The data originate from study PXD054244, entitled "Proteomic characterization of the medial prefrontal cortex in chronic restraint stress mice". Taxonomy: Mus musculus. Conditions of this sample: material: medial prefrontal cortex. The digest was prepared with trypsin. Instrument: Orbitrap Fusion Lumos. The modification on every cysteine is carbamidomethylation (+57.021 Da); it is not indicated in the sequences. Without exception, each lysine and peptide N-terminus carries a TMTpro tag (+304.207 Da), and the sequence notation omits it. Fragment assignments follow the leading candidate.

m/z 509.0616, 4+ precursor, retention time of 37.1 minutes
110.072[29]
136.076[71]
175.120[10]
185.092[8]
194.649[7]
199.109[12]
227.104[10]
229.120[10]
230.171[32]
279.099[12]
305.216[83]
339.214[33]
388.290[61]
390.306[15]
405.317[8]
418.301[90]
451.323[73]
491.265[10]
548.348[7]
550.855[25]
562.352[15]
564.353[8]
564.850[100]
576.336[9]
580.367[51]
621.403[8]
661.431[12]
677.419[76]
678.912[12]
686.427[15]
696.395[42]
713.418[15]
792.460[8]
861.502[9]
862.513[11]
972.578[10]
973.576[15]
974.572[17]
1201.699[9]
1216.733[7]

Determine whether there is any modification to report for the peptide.
No.

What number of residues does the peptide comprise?
9 residues in total.

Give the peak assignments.
451.323 y1; 580.367 y2; 677.419 y3; 339.214 y3++; 418.301 b1; 696.395 b3; 564.850 b4++; 678.912 b6++; 562.352 y2-H2O; 390.306 a1; 199.109 internal PE-CO; 227.104 internal PE; 229.120 internal ID; 279.099 internal YD; 136.076 immonium Y; 305.216 whole tag

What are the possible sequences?
LYDKIDPEK
How sure: 0.99

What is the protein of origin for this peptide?
Acyl carrier protein, mitochondrial (Ndufab1, Q9CR21), residues 89 to 97.